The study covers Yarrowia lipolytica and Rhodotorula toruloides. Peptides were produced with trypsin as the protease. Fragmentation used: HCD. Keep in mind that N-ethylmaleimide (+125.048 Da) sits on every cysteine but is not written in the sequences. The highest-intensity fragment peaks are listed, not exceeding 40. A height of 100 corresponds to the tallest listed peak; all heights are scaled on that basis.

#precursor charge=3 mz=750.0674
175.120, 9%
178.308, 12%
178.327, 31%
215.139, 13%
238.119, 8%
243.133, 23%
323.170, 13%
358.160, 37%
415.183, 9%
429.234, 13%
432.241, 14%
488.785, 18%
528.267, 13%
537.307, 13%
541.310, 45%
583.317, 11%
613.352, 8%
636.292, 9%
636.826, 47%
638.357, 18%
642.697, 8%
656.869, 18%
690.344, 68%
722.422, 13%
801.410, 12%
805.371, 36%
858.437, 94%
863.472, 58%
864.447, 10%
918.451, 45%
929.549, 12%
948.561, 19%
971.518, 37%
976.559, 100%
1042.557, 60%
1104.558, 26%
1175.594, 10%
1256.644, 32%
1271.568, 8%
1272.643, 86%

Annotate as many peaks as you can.
175.120 = y1+; 215.139 = IE-CO internal; 243.133 = IE internal; 323.170 = PPQ internal; 432.241 = b8++; 488.785 = b9++; 537.307 = b10++; 541.310 = b5+; 636.826 = y12++; 638.357 = b6+; 656.869 = b13-H2O++; 690.344 = y6+; 722.422 = b14++; 805.371 = y7+; 863.472 = b8+; 918.451 = y8+; 948.561 = a9+; 976.559 = b9+; 1104.558 = y10+; 1175.594 = y11+; 1272.643 = y12+

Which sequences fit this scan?
RAAIEPPQLPASVLDPTSTER
Confidence: high
Could also be: none close

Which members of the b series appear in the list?
b5, b6, b8, b9, b10 and b14.